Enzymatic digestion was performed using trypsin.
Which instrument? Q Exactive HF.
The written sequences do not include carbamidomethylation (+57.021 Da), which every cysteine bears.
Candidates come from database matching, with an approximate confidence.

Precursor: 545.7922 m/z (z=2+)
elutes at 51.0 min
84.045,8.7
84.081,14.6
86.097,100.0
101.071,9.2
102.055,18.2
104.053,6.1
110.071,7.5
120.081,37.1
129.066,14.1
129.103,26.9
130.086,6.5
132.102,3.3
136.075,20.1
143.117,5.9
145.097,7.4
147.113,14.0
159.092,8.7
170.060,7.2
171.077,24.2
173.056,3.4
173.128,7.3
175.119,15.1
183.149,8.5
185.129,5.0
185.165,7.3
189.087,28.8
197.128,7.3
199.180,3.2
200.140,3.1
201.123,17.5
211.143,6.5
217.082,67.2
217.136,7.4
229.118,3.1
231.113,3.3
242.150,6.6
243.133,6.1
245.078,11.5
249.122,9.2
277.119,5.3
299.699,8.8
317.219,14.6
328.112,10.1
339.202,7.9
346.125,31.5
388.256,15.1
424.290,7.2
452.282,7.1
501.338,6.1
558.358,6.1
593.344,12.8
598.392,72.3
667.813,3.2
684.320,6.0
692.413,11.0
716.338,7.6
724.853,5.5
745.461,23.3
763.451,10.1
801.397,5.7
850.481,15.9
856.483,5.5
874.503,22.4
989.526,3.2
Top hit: TDEFPLAGLK
ID confidence: confident
PTMs: none
Elemental formula: C50H79N11O16
Theoretical neutral mass: 1089.5706 Da
Explained intensity: 65%
Cleavages seen: 8 of 9
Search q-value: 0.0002
Order not shown by the fragments: G8-L9
Matched peaks:
immonium E-H2O: 84.045
immonium K-NH3: 84.081
immonium L/I: 86.097
immonium E: 102.055
immonium F: 120.081
y1-H2O: 129.103
y1-NH3: 130.086
y1: 147.113
internal-PL-CO: 183.149
internal-LA: 185.129
a2: 189.087
internal-PL: 211.143
b2: 217.082
internal-DE: 245.078
internal-EF-CO: 249.122
internal-EF: 277.119
y6++: 299.699
y3: 317.219
b3-H2O: 328.112
internal-PLAG: 339.202
b3: 346.125
y4: 388.256
y5: 501.338
y6: 598.392
y7: 745.461
y8: 874.503
y9: 989.526
Probable co-eluting peptide: GALSAVYALAR, 2+, precursor 546.31. Ions: b2 129.066, y1 175.119, b3 242.150, y5 593.344, y6 692.413, y7 763.451, y8 850.481